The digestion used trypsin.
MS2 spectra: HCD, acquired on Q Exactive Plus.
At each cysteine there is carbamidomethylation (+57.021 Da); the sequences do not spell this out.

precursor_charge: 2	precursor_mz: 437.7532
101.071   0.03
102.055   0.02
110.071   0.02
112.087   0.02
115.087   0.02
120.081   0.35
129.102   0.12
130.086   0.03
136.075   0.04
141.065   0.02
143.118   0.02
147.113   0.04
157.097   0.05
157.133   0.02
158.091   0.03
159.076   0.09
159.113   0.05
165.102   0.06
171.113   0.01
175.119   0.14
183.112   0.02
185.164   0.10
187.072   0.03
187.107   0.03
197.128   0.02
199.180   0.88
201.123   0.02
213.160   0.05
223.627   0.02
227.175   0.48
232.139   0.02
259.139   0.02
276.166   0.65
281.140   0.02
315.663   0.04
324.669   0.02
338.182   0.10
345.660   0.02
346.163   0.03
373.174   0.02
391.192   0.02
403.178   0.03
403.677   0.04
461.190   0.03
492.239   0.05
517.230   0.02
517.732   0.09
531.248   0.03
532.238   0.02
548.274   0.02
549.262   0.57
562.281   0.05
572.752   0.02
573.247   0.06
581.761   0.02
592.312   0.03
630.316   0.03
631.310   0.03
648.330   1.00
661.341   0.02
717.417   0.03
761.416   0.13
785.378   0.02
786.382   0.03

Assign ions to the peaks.
y1 175.119 | y2 276.166 | y3 391.192 | y4 492.239 | y5 549.262 | y6 648.330 | y6++ 324.669 | y7 761.416 | b2 227.175 | y1-NH3 158.091 | y2-NH3 259.139 | y5-H2O 531.248 | y5-NH3 532.238 | y6-H2O 630.316 | y6-NH3 631.310 | y6-H2O++ 315.663 | a2 199.180 | internal-VG-CO 129.102 | internal-GT-H2O 141.065 | internal-VG 157.097 | internal-GT 159.076 | internal-LV-CO 185.164 | internal-LV 213.160 | internal-VGTD 373.174 | R-NH3 immonium 112.087

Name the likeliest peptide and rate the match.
{"LLVGTDTR": "99%"}

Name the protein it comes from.
Phenylalanine ammonia-lyase (Mp_1g05220, A0AAF6ALP6), residues 651 to 658.

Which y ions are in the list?
y1, y2, y3, y4, y5, y6 and y7.

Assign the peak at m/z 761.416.
For m/z 761.416, the assignment is y7: the last 7 residues (LVGTDTR), charge 1+.

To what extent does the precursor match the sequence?
m/z (calc) = 437.7533; error = -0.2 ppm.